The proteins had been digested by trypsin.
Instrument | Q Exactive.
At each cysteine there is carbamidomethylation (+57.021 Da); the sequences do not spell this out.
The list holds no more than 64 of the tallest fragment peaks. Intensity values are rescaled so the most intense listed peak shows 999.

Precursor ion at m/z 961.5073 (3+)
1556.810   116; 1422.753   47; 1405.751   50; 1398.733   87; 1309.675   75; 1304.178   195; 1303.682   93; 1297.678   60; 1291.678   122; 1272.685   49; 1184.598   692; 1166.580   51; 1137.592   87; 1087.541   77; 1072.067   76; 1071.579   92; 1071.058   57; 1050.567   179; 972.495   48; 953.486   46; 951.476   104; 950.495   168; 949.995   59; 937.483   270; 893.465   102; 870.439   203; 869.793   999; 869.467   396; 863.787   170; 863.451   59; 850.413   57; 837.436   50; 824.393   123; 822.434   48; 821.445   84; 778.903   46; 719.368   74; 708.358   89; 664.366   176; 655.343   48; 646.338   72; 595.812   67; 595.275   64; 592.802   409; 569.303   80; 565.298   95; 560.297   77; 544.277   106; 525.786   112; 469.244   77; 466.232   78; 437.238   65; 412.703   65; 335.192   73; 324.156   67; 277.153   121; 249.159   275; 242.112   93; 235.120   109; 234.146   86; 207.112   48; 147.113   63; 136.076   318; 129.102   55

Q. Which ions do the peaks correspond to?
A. [(147.113, "y1 +K"), (234.146, "y2 +S"), (335.192, "y3 +T"), (466.232, "y4 +M"), (595.275, "y5 +E"), (708.358, "y6 +L"), (821.445, "y7 +I"), (950.495, "y8 +E"), (1087.541, "y9 +H"), (544.277, "y9 2+"), (1184.598, "y10 +P"), (592.802, "y10 2+"), (1297.678, "y11 +L"), (1398.733, "y12 +T"), (1556.810, "y14 +SA"), (778.903, "y14 2+"), (1303.682, "y23 2+"), (277.153, "b2 +YL"), (129.102, "y1-H2O"), (1166.580, "y10-H2O"), (1309.675, "b11-NH3"), (249.159, "a2"), (324.156, "internal PPE"), (437.238, "internal LPPE"), (565.298, "internal PPELQ"), (664.366, "internal PPELQV"), (719.368, "internal PHEILE"), (136.076, "Imm-Y"), (1304.178, "y23 2+ M+1")]

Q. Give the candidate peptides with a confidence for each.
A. YLPPELQVCLISATLPHEILEMTSK
Est. probability: 0.99